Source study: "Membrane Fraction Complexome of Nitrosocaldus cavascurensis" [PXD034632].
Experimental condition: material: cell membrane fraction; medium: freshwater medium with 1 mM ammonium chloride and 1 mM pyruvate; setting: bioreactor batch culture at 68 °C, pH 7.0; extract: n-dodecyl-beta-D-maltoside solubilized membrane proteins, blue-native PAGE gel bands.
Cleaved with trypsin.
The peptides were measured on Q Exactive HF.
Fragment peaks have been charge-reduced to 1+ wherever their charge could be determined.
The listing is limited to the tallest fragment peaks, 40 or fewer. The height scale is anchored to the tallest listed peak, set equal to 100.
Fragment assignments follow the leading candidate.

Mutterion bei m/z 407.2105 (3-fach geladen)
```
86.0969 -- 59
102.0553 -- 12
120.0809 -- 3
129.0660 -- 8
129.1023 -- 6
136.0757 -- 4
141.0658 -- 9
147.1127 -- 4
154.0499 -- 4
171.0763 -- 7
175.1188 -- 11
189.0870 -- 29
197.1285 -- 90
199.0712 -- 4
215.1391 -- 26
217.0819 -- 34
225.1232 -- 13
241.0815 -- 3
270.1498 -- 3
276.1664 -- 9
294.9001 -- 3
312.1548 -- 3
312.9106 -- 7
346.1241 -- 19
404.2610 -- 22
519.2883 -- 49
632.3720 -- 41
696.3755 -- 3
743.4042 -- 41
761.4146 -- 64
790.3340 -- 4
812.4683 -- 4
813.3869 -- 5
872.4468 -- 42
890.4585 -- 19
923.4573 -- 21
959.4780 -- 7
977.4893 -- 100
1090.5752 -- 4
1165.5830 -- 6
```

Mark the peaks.
175.1188: y1
276.1664: y2
404.2610: y3
519.2883: y4
632.3720: y5
761.4146: y6
890.4585: y7
977.4893: y8
1090.5752: y9
743.4042: y6-H2O
872.4468: y7-H2O
959.4780: y8-H2O
225.1232: b2-H2O
312.1548: b3-H2O
102.0553: a1
215.1391: a2
189.0870: int(SE-CO)
199.0712: int(SE-H2O)
217.0819: int(SE)
346.1241: int(SEE)
86.0969: L/I immonium

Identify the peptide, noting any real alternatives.
1) ELSEEIDKTR - secure

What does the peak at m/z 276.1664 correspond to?
The ion y2 gives the peak at m/z 276.1664; it corresponds to the last 2 residues (TR), charge 1+.

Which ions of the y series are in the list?
y1, y2, y3, y4, y5, y6, y7, y8 and y9.

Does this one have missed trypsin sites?
Missed cleavages: 1; C-terminal to K8.

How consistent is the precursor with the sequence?
The m/z calculates to 407.2103, so the error is +0.4 ppm.